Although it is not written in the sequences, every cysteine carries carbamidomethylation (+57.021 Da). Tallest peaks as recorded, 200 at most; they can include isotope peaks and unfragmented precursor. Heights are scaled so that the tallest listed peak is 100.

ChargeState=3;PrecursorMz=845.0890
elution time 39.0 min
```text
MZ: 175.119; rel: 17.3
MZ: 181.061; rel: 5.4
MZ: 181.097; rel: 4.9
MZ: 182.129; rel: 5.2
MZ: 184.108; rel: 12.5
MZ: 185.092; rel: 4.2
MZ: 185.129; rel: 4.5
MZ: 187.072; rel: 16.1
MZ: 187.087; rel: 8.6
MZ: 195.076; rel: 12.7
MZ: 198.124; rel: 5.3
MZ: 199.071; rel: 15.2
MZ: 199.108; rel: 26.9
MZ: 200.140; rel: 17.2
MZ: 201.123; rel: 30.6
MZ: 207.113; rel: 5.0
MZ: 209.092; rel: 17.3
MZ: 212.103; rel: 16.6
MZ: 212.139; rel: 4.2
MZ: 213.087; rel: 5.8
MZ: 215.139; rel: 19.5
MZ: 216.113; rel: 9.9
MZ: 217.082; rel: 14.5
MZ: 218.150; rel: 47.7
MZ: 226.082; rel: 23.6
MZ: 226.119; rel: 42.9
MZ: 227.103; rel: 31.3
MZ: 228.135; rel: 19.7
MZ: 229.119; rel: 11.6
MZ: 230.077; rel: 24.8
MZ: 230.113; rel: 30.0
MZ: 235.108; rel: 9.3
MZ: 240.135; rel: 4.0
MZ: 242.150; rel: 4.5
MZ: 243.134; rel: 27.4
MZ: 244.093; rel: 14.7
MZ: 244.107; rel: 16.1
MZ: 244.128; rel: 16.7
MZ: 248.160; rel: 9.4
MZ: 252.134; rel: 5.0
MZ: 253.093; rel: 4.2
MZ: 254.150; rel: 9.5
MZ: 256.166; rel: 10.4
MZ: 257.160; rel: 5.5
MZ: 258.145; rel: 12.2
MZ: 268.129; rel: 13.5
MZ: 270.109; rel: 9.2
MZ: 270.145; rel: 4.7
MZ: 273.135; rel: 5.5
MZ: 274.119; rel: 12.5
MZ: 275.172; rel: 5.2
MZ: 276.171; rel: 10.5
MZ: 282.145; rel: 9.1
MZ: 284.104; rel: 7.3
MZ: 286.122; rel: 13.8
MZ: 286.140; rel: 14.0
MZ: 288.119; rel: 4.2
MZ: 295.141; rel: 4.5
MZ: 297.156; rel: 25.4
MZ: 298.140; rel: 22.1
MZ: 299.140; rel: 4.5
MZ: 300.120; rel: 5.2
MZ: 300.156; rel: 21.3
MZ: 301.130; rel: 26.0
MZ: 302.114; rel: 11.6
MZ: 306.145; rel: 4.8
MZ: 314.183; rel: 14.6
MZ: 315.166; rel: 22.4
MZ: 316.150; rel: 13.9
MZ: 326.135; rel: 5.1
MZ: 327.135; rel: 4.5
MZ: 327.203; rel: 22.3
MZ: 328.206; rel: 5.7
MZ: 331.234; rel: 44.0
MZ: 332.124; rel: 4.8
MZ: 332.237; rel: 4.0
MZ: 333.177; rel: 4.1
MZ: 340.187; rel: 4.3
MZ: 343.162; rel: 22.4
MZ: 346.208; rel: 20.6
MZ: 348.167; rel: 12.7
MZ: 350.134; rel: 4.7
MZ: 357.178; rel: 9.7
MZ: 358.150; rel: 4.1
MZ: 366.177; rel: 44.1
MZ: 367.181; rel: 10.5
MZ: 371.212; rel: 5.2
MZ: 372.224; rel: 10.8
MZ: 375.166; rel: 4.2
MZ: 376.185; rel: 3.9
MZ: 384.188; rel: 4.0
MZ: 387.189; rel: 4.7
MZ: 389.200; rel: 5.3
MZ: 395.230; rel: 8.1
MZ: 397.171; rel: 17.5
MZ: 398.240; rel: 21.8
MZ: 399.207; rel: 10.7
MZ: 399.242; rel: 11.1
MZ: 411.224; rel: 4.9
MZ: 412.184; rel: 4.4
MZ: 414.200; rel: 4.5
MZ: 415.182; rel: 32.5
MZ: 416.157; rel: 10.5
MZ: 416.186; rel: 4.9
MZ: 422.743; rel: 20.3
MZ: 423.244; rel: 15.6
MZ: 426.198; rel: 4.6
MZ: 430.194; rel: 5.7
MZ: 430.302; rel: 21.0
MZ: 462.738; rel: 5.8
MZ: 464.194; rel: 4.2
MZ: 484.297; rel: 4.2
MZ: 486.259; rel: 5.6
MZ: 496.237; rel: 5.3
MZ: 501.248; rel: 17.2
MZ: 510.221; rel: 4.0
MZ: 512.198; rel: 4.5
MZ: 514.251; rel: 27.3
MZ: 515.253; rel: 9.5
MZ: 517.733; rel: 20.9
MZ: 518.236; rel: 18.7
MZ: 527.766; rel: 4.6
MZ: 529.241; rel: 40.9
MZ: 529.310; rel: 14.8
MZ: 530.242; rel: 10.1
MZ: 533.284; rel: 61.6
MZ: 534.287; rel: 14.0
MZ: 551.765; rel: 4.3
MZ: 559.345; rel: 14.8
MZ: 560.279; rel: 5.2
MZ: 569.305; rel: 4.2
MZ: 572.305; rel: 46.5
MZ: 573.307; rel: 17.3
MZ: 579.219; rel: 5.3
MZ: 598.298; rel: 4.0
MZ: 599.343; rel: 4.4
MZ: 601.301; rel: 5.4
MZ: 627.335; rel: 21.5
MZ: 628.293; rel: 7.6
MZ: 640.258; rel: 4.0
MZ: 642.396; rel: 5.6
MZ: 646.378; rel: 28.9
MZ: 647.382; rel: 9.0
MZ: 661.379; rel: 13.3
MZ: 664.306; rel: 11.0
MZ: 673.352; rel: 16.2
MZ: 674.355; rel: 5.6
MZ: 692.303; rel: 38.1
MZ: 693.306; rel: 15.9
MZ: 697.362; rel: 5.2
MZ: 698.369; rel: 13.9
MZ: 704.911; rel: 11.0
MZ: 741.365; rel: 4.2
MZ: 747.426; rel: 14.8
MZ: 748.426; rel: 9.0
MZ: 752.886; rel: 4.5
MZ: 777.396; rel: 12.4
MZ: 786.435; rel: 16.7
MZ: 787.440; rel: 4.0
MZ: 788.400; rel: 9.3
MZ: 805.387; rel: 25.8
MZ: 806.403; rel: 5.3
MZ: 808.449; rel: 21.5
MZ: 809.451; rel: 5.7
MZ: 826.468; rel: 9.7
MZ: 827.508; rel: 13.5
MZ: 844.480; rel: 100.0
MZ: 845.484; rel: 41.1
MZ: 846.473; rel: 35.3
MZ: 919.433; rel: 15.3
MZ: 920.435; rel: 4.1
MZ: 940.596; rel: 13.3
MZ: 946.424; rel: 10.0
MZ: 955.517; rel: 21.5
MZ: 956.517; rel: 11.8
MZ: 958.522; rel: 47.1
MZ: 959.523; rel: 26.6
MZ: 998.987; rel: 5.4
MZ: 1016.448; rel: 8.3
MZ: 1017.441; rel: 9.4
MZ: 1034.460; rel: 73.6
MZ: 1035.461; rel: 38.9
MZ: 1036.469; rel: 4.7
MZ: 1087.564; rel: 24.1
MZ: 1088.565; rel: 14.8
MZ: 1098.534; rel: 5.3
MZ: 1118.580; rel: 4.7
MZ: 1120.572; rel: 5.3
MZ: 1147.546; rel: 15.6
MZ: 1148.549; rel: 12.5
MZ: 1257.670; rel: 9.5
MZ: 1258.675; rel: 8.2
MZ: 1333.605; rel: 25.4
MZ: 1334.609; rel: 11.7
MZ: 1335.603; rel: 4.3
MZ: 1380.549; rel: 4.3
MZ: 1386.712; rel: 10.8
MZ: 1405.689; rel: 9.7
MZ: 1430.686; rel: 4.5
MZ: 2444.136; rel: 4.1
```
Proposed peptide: LDHYYLNDIEGLENPTSEVLAK
Est. probability: 99%
Precursor mass error: +2.7 ppm; Share of listed intensity explained: 43%; Cleavages seen: 19 of 21; Protein match: 6-carboxy-5,6,7,8-tetrahydropterin synthase (queD, A0A191W427); Protein positions: 68-89; Neutral mass: 2532.245 Da; Order taken from the database: L1-D2, A21-K22
Explained peaks: 200.140 is y(2)-H2O, 201.123 is a(2), 218.150 is y(2), 229.119 is b(2), 268.129 is int PTS-H2O, 282.145 is int IEG-H2O, 286.140 is int PTS, 298.140 is int SEV-H2O, 299.140 is int SEV-H2O+i, 300.156 is int IEG, 316.150 is int SEV, 331.234 is y(3), 332.237 is y(3)+i, 343.162 is int LND, 348.167 is b(3)-H2O, 357.178 is int LEN, 366.177 is b(3), 367.181 is b(3)+i, 414.200 is int GLEN, 415.182 is int DIEG, 416.157 is int DHY, 416.186 is int DIEG+i, 422.743 is y(8)²⁺, 423.244 is y(8)²⁺+i, 430.302 is y(4), 464.194 is int HYY, 501.248 is a(4), 514.251 is int PTSEV, 515.253 is int PTSEV+i, 517.733 is b(8)²⁺, 518.236 is b(8)²⁺+i, 529.241 is b(4), 530.242 is b(4)+i, 559.345 is y(5), 579.219 is int DHYY, 627.335 is int PTSEVL, 646.378 is y(6), 647.382 is y(6)+i, 664.306 is a(5), 692.303 is b(5), 693.306 is b(5)+i, 747.426 is y(7), 748.426 is y(7)+i, 777.396 is a(6), 805.387 is b(6), 826.468 is y(8)-H2O, 919.433 is b(7), 920.435 is b(7)+i, 958.522 is y(9), 959.523 is y(9)+i, 1016.448 is b(8)-H2O, 1017.441 is b(8)-NH3, 1034.460 is b(8), 1035.461 is b(8)+i, 1036.469 is b(8)+2i, 1087.564 is y(10), 1088.565 is y(10)+i, 1147.546 is b(9), 1148.549 is b(9)+i, 1257.670 is y(12), 1258.675 is y(12)+i, 1333.605 is b(11), 1334.609 is b(11)+i, 1335.603 is b(11)+2i, 1386.712 is y(13)

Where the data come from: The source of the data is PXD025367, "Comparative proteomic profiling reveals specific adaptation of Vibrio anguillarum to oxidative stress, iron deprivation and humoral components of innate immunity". Sample source (organism): Vibrio anguillarum. Proteolysis was carried out with trypsin. Run on Q Exactive, fragmented with HCD.